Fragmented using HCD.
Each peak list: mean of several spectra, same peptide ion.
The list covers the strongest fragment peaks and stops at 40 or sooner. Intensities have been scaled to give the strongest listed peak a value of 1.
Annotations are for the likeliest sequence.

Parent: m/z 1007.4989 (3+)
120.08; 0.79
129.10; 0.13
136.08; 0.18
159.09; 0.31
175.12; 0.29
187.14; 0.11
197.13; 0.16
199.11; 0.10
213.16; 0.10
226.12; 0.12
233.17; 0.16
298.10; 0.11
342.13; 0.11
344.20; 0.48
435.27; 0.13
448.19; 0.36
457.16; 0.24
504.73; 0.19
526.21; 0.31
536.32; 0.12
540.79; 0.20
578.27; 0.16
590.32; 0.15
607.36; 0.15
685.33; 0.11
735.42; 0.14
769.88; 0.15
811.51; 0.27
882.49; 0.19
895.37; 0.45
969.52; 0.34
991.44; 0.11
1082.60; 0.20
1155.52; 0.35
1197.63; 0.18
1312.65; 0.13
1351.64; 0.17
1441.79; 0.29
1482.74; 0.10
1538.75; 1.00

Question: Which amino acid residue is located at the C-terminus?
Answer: That is arginine (R).

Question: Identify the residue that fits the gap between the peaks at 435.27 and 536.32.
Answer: A difference of 101.05 is observed; it matches threonine (T), residue mass 101.05.

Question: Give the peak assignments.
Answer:
  120.08 immonium F
  175.12 y1
  199.11 internal PT
  298.10 b2
  342.13 internal PED
  435.27 y3
  448.19 b8++
  457.16 internal PEDD
  504.73 b9++
  526.21 b4
  536.32 y4
  578.27 b10++
  590.32 y5-NH3
  607.36 y5
  685.33 b12++
  735.42 y6
  769.88 y13++
  882.49 y7
  895.37 b8
  969.52 y8
  991.44 b9-NH3
  1082.60 y9
  1155.52 b10
  1197.63 y10
  1312.65 y11
  1351.64 b12-H2O
  1482.74 b13
  1538.75 y13

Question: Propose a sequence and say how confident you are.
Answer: {"HC(+57.02)VEPTNGLFITLPEDDLSFQATFIR": 0.99}

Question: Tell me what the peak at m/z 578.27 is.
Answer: The signal at m/z 578.27 corresponds to b10++, namely the first 10 residues (HCVEPTNGLF), charge 2+.

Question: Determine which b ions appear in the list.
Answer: b2, b4, b8, b9, b10, b12 and b13.